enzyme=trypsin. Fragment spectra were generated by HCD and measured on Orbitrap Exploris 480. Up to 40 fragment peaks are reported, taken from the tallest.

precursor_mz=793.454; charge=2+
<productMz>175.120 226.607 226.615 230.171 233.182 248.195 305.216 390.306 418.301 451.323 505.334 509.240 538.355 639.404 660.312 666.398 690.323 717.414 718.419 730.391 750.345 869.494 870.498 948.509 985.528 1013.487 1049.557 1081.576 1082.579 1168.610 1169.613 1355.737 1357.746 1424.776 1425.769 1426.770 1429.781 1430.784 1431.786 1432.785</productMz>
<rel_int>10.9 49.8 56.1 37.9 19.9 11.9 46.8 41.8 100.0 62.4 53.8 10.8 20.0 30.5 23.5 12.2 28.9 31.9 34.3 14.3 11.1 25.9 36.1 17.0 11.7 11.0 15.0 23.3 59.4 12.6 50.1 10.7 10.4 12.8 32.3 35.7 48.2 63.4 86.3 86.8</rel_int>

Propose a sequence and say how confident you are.
[+304.2071]-ISPDTETSK[+304.2071] 99%

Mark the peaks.
451.323 (y1 +K[+304.2071]); 538.355 (y2 +S); 639.404 (y3 +T); 869.494 (y5 +TE); 1081.576 (y7 +PD); 1168.610 (y8 +S); 418.301 (b1 +[+304.2071]-I); 505.334 (b2 +S); 717.414 (b4 +PD); 390.306 (a1); 305.216 (intact tag)

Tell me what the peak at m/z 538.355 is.
That's y2 at m/z 538.355, in other words the last 2 residues (SK), charge 1+.

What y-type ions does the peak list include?
y1, y2, y3, y5, y7 and y8.

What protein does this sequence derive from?
Trans-Golgi network integral membrane protein 1 (Tgoln1, Q62313), residues 181 to 189.